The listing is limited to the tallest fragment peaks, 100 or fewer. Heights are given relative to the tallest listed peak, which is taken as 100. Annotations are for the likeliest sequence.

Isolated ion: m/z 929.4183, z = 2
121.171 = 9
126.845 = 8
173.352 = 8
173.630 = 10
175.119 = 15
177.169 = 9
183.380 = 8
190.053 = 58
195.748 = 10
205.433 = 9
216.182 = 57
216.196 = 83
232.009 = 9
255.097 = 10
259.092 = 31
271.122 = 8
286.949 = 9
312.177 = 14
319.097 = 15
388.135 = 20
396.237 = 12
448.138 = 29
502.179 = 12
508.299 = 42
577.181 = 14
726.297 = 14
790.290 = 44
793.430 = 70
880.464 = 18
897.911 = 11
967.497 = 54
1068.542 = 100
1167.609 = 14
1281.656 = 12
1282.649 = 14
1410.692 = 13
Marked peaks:
m/z 175.119: y1
m/z 312.177: y2
m/z 508.299: y4
m/z 793.430: y7
m/z 880.464: y8
m/z 967.497: y9
m/z 1068.542: y10
m/z 1167.609: y11
m/z 1281.656: y12
m/z 1410.692: y13
m/z 190.053: b1
m/z 319.097: b2
m/z 448.138: b3
m/z 577.181: b4
m/z 790.290: b6
m/z 255.097: b2-CH4SO
m/z 726.297: b6-CH4SO
m/z 259.092: internal EE
m/z 388.135: internal EEE
m/z 502.179: internal EEEN
m/z 1282.649: y12 isotope
Suggested sequence: [Acetyl]-M[Oxidation]EEENVTSSPSTPVHR
Estimated confidence: confident
Theoretical neutral mass: 1856.8211 Da
Share of listed intensity explained: 70%
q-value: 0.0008

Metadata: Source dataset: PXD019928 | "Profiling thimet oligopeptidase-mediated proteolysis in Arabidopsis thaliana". The sample was obtained from Arabidopsis thaliana. Experimental condition: strain: Col-0; material: leaf (rosette); genotype: wild type; time: 6 weeks; extract: TCA/acetone extract, SCX peptide enrichment. The protease used was trypsin. Instrument used: Q Exactive HF-X.